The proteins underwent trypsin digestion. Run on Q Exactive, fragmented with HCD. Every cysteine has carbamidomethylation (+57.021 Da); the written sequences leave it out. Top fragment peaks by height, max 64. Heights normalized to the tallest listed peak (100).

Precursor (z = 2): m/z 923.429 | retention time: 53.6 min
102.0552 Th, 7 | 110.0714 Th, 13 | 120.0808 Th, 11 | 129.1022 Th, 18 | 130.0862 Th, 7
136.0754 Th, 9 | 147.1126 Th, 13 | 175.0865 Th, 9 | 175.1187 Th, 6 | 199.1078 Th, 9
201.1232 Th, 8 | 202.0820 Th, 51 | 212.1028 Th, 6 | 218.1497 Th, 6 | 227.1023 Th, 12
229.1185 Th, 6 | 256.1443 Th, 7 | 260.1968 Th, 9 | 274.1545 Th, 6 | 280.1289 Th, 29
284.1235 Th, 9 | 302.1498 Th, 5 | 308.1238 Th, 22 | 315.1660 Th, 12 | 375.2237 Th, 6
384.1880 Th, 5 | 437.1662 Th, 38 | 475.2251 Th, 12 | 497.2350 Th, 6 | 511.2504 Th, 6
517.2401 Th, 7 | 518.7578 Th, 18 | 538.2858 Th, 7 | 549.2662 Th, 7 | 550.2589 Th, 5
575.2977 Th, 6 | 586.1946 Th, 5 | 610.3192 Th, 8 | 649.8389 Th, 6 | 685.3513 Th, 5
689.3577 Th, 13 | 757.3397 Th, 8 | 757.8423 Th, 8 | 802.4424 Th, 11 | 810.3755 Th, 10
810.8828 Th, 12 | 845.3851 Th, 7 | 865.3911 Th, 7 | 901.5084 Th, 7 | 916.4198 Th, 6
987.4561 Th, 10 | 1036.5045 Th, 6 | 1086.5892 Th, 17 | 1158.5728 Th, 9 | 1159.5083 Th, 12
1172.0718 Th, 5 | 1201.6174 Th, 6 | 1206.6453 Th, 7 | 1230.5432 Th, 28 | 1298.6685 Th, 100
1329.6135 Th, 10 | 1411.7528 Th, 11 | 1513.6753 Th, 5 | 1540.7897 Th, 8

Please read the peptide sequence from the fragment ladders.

The precursor sits at m/z 923.429 with charge 2+, so the neutral mass is 1844.843 Da.

y-ion series, C-terminus onward, starting at 19.018 (water plus a proton):
y1 147.1126: +128.0948 = K
y2 260.1968: +113.0842 = L/I
y3 375.2237: +115.0269 = D
y4 538.2858: +163.0621 = Y
y5 685.3513: +147.0655 = F
y6 845.3851: +160.0338 = C(+57.02)
y7 916.4198: +71.0347 = A
y8 987.4561: +71.0363 = A
y10 1159.5083: +172.0522 = a gap consistent with D + G
y11 1230.5432: +71.0349 = A
y12 1329.6135: +99.0703 = V
The last y ion falls 516.24 short of MH+, which corresponds to a stretch that the mass alone does not identify

b ions in order from the N-terminus, measured from a proton (1.007):
b2 202.0820: +201.0747 = a gap consistent with N + S
b3 315.1660: +113.0840 = L/I
b 517.2401: +202.0741 = a gap consistent with A + M, or D + S

That gives [201.0747 Da]L[202.0741 Da]VA[172.0522 Da]AACFYDLK; these steps do not settle the rest. Mass does not tell L from I, so L stands for either.

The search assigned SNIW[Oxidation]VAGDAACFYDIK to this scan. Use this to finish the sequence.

201.0747 Da is SN, whose residues add up to 201.075.
202.0741 Da is W[Oxidation], whose residues add up to 202.074.
172.0522 Da is GD, whose residues add up to 172.048.
Peptide mass: 1844.840 Da (calculated).

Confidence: 0.90
Peak assignments:
  120.08 immonium F
  129.10 y1-18
  130.09 y1-17
  136.08 immonium Y
  147.11 y1
  202.08 b2
  260.20 y2
  315.17 b3
  375.22 y3
  517.24 b4
  538.29 y4
  586.19 int CFYD
  685.35 y5
  757.34 y13-18^2+
  757.84 y13-18^2+ M+1
  845.39 y6
  916.42 y7
  987.46 y8
  1159.51 y10
  1230.54 y11
  1329.61 y12
  1513.68 y13-18